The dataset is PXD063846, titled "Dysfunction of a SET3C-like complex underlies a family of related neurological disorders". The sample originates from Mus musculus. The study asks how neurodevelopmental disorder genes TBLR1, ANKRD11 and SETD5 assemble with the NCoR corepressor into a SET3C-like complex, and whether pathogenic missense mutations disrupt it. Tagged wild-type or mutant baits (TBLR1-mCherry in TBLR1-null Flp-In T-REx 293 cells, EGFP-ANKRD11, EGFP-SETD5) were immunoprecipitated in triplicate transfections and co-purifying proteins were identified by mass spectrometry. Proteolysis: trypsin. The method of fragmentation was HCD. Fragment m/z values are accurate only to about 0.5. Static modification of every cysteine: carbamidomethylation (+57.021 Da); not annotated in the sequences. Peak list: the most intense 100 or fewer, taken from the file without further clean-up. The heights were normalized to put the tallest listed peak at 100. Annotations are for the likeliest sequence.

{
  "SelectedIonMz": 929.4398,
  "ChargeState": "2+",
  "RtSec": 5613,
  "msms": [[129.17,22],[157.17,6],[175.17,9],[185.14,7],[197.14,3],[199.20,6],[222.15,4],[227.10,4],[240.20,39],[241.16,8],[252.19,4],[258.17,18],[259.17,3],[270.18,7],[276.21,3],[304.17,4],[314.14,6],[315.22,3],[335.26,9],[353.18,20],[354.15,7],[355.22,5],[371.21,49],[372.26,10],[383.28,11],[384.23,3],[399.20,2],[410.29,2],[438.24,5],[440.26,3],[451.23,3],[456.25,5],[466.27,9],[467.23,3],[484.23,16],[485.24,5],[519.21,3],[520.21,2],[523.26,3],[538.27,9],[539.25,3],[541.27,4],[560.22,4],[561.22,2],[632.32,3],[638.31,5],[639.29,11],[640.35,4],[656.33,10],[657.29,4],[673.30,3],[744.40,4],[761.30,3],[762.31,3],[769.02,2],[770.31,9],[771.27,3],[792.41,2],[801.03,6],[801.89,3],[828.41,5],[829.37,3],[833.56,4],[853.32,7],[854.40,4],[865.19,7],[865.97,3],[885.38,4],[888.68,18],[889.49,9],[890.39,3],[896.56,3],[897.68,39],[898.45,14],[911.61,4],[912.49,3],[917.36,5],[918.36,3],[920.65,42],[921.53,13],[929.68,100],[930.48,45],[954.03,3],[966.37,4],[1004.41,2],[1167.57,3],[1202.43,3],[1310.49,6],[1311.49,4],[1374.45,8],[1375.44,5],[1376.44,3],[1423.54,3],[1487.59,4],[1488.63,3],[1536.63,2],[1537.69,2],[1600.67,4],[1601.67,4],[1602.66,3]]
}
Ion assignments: 175.17 y1 +R, 304.17 y2 +E, 451.23 y3 +F, 538.27 y4 +S, 770.31 y6 +MT, 917.36 y7 +M(+15.99), 1374.45 y12, 1487.59 y13 +L, 744.40 y13++, 1600.67 y14 +L, 801.03 y14++, 865.19 y15++ +K, 258.17 b2 +EK, 371.21 b3 +L, 484.23 b4 +L, 541.27 b5 +G, 656.33 b6 +D, 828.41 b8 +GD, 157.17 y1-H2O, 240.20 b2-H2O, 353.18 b3-H2O, 466.27 b4-H2O, 523.26 b5-H2O, 638.31 b6-H2O, 1536.63 b14-H2O, 456.25 a4, 639.29 y5 or b6-NH3, 920.65 p-H2O++, 372.26 b3 M+1, 485.24 b4 M+1, 539.25 y4 M+1, 657.29 b6 M+1, 771.27 y6 M+1, 829.37 b8 M+1, 918.36 y7 M+1, 1375.44 y12 M+1, 1488.63 y13 M+1, 1601.67 y14 M+1
Possible sequences:
1) EKLLGDGDLM(+15.99)MTSFER 90%
2) EKLLGDGDLMM(+15.99)TSFER 5%
Modifications: oxidation on M10
Formula: C78H128N20O28S2
Error: +0.1 ppm
Matched intensity: 43%
Bonds covered: 13 of 15
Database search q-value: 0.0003
Protein match: Ankyrin repeat domain-containing protein 11 (Ankrd11, E9Q4F7)
Residues the ladder does not order: G7-D8, M11-T12